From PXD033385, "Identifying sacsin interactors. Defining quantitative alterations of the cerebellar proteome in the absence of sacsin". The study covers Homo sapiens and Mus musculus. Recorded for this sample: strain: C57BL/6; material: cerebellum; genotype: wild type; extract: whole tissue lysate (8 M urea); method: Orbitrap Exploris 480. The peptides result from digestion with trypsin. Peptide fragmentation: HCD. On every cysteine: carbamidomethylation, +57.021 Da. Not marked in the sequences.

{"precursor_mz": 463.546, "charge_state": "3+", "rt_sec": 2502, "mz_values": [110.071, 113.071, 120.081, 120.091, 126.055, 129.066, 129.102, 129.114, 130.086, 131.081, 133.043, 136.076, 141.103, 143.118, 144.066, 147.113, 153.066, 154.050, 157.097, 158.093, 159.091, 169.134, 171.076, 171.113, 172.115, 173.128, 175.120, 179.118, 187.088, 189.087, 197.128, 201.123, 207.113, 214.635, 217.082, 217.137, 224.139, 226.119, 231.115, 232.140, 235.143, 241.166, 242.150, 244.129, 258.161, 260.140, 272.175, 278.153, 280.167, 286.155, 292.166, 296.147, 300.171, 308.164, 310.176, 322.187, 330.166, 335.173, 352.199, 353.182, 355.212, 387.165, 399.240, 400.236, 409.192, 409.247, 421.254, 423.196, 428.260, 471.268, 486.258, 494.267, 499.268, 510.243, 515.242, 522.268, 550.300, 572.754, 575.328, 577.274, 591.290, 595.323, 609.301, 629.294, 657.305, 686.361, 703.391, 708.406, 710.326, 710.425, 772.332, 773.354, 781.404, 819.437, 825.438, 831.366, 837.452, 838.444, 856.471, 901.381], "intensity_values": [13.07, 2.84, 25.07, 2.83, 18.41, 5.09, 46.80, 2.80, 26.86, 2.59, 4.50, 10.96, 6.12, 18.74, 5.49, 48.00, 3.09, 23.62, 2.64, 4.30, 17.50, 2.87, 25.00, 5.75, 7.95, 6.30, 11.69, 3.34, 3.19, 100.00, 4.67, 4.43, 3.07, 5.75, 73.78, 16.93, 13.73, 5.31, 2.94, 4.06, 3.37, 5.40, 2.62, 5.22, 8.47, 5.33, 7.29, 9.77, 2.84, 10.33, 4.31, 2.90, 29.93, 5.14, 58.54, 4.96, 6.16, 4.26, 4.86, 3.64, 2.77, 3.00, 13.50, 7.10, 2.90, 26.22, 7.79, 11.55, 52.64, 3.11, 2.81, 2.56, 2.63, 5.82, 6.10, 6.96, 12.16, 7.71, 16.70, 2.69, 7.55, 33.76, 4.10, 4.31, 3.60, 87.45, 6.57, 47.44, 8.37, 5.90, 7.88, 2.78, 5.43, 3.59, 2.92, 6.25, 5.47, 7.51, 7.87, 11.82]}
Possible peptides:
1. MLDKEDFTMMK, probability 0.90
Backbone bonds with an ion: 10 of 10; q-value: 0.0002; Order taken from the database: none
Identified fragments: Imm-F = 120.08 | y1-H2O = 129.10 | y1-NH3 = 130.09 | y1 = 147.11 | a2 = 217.14 | y2-H2O = 260.14 | y2 = 278.15 | y3 = 409.19 | y4 = 510.24 | y8++ = 515.24 | y9++ = 572.75 | y10++ = 629.29 | y5 = 657.31 | y6 = 772.33 | y7 = 901.38